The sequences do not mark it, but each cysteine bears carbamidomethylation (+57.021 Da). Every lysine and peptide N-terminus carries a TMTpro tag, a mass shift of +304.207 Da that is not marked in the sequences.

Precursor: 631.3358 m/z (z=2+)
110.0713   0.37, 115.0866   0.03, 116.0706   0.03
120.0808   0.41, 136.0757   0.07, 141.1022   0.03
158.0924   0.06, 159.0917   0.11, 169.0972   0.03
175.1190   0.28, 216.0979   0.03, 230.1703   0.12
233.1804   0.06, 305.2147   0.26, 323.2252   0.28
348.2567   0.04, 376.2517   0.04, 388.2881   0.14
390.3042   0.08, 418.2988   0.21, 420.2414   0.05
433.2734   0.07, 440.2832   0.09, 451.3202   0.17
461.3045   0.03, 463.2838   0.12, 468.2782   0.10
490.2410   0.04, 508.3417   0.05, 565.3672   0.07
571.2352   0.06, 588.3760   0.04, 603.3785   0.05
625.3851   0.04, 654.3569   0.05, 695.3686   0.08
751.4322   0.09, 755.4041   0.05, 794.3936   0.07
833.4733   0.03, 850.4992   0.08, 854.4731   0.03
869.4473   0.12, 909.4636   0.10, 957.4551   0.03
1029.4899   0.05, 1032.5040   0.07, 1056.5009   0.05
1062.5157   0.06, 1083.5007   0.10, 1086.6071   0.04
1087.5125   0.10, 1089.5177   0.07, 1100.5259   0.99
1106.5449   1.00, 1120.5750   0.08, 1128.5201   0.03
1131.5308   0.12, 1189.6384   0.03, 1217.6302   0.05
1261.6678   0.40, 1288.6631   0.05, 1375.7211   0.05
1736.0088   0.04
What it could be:
  YWTNFAR 98%
Mods: only the fixed ones | Chemical formula: C54[13C]7H85N13[15N]2O14 | Share of listed intensity explained: 27% | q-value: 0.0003 | Neutral mass: 1260.657 Da | Order not shown by the fragments: F5-A6
Peak identities:
| m/z | ion |
|---|---|
| 120.08 | imm. F |
| 136.08 | imm. Y |
| 158.09 | y1-NH3 |
| 159.09 | imm. W |
| 175.12 | y1 |
| 305.21 | whole tag |
| 440.28 | a1 |
| 468.28 | b1 |
| 490.24 | y4-NH3 |
| 654.36 | b2 |
| 755.40 | b3 |
| 794.39 | y6 |
| 869.45 | b4 |
| 1261.67 | precursor |

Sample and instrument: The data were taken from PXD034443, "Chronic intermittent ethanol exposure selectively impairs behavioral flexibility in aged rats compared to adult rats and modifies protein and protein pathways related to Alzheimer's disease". Sample organism: Rattus norvegicus. The protease here was trypsin. MS instrument: Q Exactive HF.